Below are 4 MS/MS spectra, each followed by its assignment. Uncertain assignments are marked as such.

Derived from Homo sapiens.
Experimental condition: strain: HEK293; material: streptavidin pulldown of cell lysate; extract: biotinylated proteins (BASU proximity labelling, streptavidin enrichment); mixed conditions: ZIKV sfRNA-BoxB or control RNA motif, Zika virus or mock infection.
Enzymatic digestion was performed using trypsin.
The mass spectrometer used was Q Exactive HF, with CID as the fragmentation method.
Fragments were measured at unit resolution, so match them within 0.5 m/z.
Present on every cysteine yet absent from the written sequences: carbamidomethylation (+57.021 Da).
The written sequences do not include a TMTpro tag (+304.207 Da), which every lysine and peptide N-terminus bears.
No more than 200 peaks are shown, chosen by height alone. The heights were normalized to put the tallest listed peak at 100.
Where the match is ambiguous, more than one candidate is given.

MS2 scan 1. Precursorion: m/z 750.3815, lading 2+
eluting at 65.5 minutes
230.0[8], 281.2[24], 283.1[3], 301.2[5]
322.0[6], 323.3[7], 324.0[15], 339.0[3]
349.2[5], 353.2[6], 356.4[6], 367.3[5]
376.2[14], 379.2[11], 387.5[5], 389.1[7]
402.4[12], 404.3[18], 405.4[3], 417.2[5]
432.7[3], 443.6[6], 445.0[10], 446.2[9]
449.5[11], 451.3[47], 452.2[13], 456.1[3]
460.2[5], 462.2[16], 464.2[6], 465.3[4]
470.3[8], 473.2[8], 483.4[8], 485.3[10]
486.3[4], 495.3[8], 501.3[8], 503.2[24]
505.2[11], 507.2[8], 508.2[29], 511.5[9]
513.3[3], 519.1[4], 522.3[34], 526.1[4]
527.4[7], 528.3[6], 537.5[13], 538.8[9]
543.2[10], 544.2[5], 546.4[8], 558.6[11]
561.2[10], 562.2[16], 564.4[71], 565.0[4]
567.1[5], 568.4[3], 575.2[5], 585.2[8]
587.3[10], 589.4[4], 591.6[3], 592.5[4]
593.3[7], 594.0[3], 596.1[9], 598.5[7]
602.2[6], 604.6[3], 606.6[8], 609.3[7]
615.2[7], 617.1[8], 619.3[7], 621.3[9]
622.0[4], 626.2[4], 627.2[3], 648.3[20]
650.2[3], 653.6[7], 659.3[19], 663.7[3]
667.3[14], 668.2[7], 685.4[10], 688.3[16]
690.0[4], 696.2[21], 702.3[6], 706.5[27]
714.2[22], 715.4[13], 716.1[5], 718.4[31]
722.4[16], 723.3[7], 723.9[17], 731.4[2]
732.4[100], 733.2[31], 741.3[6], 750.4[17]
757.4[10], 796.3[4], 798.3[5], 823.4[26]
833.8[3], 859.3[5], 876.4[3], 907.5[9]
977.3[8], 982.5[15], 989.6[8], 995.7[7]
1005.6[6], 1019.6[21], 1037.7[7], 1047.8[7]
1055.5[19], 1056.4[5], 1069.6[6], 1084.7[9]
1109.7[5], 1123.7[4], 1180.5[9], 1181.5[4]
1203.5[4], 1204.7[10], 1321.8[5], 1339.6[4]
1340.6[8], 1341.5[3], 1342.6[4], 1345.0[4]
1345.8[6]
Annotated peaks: none made
Candidate: no reliable match

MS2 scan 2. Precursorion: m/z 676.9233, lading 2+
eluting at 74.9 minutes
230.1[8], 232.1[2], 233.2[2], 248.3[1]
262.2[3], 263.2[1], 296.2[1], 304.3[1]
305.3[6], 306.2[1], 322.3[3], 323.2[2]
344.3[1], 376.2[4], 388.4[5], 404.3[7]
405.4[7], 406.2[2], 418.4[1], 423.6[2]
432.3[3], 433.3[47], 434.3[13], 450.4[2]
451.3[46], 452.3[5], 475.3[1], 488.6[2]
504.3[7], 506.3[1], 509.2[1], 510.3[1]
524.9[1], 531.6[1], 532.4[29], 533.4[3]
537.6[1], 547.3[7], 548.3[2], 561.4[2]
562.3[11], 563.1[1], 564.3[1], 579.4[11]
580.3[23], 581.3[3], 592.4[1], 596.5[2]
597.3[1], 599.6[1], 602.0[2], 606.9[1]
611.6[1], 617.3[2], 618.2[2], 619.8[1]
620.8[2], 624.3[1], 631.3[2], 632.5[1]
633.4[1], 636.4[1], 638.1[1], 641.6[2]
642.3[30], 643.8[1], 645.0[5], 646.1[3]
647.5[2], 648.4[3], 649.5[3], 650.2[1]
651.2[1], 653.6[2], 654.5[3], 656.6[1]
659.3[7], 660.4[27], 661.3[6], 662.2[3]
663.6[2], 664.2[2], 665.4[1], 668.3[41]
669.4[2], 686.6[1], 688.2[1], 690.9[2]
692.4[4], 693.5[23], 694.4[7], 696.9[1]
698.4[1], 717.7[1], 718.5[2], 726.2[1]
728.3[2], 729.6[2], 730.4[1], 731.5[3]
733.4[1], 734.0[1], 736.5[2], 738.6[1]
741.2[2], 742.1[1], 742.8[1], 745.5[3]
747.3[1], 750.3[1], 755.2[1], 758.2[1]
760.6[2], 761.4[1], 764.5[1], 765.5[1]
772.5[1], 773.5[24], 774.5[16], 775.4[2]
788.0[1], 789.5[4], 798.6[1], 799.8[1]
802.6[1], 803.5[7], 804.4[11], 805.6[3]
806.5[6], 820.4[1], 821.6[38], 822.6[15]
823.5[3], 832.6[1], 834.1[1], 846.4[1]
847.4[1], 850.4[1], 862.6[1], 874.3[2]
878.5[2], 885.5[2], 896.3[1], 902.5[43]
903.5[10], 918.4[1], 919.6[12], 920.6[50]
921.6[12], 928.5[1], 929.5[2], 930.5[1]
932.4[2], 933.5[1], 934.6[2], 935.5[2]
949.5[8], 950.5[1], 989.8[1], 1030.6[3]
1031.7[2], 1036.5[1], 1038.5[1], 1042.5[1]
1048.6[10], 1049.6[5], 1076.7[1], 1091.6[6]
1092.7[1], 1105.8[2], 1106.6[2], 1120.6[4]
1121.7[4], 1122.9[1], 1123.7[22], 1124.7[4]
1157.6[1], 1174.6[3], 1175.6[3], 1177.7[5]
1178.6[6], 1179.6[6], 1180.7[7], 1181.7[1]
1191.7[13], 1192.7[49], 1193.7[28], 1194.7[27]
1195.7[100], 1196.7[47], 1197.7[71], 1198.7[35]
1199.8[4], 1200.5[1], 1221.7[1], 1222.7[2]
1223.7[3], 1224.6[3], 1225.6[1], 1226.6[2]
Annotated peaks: 451.3 is y1 | 580.3 is y2 | 693.5 is y3 | 821.6 is y4 | 878.5 is y5 | 949.5 is y6 | 404.3 is b1 | 532.4 is b3 | 660.4 is b4 | 773.5 is b5 | 902.5 is b6 | 433.3 is y1-H2O | 562.3 is y2-H2O | 803.5 is y4-H2O | 804.4 is y4-NH3 | 642.3 is b4-H2O | 376.2 is a1 | 504.3 is a3 | 745.5 is a5 | 668.3 is precursor-H2O++ | 452.3 is y1 iso1 | 533.4 is b3 iso1 | 563.1 is y2-H2O iso1 | 581.3 is y2 iso1 | 661.3 is b4 iso1 | 694.4 is y3 iso1 | 805.6 is y4-NH3 iso1 | 822.6 is y4 iso1 | 903.5 is b6 iso1 | 950.5 is y6 iso1
Candidate: VAGQLEK
Conf.: 85%
Next best: another sequence or form, probability 15%
Mods: only the fixed ones
Molecular formula: C48[13C]14H107N11[15N]4O17
Precursor mass error: +0.0 ppm
Explained intensity: 37%
Backbone bonds with an ion: 6 of 6
Protein match: Probable RNA-binding protein 19 (RBM19, Q9Y4C8)

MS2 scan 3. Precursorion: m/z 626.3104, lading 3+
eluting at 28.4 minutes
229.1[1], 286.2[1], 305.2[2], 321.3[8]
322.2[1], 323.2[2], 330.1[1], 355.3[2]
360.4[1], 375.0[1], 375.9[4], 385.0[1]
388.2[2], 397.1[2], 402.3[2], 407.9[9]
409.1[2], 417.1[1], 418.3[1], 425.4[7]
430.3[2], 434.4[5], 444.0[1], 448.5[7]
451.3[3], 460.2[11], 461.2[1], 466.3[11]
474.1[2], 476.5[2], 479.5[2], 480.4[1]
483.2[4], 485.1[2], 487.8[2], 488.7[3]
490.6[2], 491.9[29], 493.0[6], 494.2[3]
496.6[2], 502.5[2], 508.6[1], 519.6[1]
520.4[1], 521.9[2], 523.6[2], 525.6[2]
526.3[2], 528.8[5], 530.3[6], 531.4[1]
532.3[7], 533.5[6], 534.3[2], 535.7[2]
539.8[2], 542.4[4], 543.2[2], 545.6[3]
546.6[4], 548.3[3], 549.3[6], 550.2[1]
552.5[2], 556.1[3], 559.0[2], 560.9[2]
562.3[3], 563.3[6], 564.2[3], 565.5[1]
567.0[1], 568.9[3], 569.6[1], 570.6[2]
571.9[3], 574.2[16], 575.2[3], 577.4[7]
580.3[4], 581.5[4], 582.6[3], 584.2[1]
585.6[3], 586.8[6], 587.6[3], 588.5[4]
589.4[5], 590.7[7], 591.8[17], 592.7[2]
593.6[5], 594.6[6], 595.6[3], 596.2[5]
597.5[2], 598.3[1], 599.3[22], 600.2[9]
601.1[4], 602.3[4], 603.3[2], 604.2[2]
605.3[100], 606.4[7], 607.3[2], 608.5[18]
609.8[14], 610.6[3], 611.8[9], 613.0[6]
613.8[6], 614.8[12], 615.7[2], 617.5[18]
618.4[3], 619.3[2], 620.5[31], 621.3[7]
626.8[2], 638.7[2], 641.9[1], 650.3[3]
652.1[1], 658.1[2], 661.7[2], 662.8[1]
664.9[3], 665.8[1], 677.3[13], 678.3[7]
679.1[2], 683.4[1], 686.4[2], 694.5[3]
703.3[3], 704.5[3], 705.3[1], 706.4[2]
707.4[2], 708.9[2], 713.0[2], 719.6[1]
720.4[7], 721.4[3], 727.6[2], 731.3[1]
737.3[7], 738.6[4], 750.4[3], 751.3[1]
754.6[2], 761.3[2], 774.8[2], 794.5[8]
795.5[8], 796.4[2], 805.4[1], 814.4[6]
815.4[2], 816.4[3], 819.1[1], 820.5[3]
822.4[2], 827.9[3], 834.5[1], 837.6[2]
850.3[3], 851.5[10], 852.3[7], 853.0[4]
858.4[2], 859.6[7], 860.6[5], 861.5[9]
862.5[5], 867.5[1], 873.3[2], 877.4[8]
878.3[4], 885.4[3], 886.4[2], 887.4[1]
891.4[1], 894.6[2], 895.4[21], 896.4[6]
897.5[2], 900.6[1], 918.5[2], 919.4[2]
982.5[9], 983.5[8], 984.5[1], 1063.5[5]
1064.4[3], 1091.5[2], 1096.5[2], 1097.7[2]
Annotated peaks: 402.3 is y3 | 549.3 is y4 | 677.3 is y5 | 814.4 is y6 | 407.9 is y6++ | 885.4 is y7 | 982.5 is y8 | 491.9 is y8++ | 563.3 is b2 | 650.3 is b3 | 737.3 is b4 | 794.5 is b5 | 895.4 is b6 | 1063.5 is b8 | 605.3 is y11-H2O++ | 877.4 is b6-H2O | 591.8 is b9-H2O++ | 620.5 is precursor-H2O+++ | 550.2 is y4 iso1 | 564.2 is b2 iso1 | 678.3 is y5 iso1 | 815.4 is y6 iso1 | 878.3 is b6-H2O iso1 | 886.4 is y7 iso1 | 896.4 is b6 iso1 | 1064.4 is b8 iso1
Candidate: EESSGTPAHQM(+15.99)NLR
Conf.: 98%
Next best: none close
Mods: oxidation on M11
Molecular formula: C70[13C]7H126N22[15N]2O28S
Precursor mass error: +1.3 ppm
Explained intensity: 34%
Backbone bonds with an ion: 10 of 13
Protein match: Fermitin family homolog 2 (FERMT2, Q96AC1)

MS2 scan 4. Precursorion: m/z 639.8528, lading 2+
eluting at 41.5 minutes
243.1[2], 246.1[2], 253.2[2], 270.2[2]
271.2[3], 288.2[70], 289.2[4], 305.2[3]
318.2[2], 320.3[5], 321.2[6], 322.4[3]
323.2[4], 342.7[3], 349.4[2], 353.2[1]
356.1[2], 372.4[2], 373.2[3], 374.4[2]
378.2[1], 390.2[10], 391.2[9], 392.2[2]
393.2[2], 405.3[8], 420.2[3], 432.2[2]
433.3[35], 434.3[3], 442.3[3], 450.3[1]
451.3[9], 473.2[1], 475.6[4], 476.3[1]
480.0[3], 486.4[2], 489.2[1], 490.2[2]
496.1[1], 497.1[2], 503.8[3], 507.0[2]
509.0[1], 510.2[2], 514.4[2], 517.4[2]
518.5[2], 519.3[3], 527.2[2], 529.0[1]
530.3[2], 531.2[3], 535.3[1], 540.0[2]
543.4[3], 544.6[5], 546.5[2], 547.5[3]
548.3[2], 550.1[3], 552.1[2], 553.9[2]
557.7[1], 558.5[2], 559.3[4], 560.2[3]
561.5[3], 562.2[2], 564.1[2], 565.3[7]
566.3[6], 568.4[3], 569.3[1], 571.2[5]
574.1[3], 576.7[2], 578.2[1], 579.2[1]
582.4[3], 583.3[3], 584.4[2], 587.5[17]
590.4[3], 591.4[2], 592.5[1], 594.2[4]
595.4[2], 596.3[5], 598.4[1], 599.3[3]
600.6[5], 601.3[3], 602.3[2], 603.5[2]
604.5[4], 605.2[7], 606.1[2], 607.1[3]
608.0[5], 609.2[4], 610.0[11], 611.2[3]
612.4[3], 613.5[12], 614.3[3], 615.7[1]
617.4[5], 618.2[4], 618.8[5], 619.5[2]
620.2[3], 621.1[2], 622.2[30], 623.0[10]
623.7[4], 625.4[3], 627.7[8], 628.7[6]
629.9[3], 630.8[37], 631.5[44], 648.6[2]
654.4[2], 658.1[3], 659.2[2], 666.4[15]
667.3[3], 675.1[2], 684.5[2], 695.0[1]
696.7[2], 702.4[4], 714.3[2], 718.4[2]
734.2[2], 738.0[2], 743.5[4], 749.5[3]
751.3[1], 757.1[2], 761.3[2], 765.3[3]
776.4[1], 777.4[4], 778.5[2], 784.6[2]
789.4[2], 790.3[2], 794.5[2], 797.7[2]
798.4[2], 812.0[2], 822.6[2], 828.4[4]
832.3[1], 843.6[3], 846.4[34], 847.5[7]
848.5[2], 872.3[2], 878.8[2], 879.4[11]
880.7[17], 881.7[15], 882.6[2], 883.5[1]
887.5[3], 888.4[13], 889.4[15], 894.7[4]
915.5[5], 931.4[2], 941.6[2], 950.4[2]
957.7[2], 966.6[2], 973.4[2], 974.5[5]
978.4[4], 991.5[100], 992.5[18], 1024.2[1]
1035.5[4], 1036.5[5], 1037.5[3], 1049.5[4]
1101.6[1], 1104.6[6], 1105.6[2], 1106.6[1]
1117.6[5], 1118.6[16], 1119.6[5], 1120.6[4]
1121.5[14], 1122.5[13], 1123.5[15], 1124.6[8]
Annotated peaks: 288.2 is y2 | 490.2 is y4 | 846.4 is y8 | 433.3 is b1 | 530.3 is b2 | 702.4 is b4 | 991.5 is b7 | 1104.6 is b8 | 270.2 is y2-H2O | 271.2 is y2-NH3 | 828.4 is y8-H2O | 613.5 is b3-H2O | 974.5 is b7-NH3 | 405.3 is a1 | 630.8 is precursor-H2O++ | 434.3 is b1 iso1 | 847.5 is y8 iso1 | 992.5 is b7 iso1 | 1105.6 is b8 iso1
Candidate: QPTASSDLR
Conf.: 65%
Next best: another sequence or form, probability 35%